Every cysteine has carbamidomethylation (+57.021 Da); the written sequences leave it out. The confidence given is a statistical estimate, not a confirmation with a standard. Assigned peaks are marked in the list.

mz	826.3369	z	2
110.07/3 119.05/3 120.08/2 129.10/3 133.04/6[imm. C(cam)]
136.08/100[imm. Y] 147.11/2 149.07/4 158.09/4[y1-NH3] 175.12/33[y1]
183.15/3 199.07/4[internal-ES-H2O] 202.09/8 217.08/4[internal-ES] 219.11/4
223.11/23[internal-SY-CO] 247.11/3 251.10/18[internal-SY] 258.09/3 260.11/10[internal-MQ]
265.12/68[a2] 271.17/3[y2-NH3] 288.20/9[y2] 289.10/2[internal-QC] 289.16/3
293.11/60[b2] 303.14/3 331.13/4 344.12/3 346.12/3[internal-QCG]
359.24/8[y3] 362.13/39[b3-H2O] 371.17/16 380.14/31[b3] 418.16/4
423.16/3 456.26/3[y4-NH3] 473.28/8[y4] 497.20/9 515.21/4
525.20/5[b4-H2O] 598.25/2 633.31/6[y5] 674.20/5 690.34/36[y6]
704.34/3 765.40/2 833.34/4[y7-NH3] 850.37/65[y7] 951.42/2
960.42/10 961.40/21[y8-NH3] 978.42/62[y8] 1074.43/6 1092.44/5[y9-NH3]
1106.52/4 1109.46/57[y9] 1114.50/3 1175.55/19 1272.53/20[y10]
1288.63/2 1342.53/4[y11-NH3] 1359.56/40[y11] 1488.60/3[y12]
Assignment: YESYMQCGCNALR
Match probability: 99%
Modifications: only the fixed ones | Calculated monoisotopic mass: 1650.6589 Da | Share of listed intensity explained: 84% | Measured neutral mass: 1650.659 Da | Stretches of unproven order: none

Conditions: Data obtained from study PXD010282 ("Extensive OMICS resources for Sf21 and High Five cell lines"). The study covers Spodoptera frugiperda and Trichoplusia ni. Recorded for this sample: strain: Sf21; material: cells; extract: tryptic peptides, high pH reversed-phase prefractionated; method: MaxQuant Andromeda peak list, HCD FTMS. Cleavage enzyme: trypsin. These are deconvoluted peaks, so an ion of higher charge, the precursor included, can appear at its 1+ m/z.